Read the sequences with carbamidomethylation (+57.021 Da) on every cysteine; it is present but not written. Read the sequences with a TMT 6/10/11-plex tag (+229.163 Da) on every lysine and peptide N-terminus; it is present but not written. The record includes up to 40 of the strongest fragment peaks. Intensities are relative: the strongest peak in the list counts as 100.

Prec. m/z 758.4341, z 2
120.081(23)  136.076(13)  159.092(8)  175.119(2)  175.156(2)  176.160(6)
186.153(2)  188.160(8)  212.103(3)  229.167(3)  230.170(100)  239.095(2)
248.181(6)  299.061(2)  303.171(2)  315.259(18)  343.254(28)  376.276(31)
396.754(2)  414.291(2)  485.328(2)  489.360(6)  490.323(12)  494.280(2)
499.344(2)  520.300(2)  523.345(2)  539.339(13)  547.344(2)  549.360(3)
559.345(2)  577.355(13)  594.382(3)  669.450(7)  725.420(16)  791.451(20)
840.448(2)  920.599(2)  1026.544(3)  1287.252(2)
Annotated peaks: whole tag at 230.170, y1 at 376.276, b1 at 343.254, F immonium at 120.081, b5 at 791.451, a1 at 315.259, y3 at 725.420, Y immonium at 136.076, y2 at 539.339, b3 at 577.355, b2 at 490.323, W immonium at 159.092, y6 at 1026.544, a3 at 549.360, b3-H2O at 559.345, y4 at 840.448
Ranking:
- LFSVDWYK	99%
Modified residues: only the fixed ones | Formula: C69[13C]8H112N12[15N]2O17 | Monoisotopic mass: 1514.8539 Da | Precursor error: -0.2 ppm | Matched intensity: 81% | Cleavages seen: 7 of 7 | Measured neutral mass: 1514.854 Da | Order taken from the database: none

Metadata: Proteolytic enzyme: trypsin. Peptides were fragmented with HCD and the spectra were recorded on Q Exactive.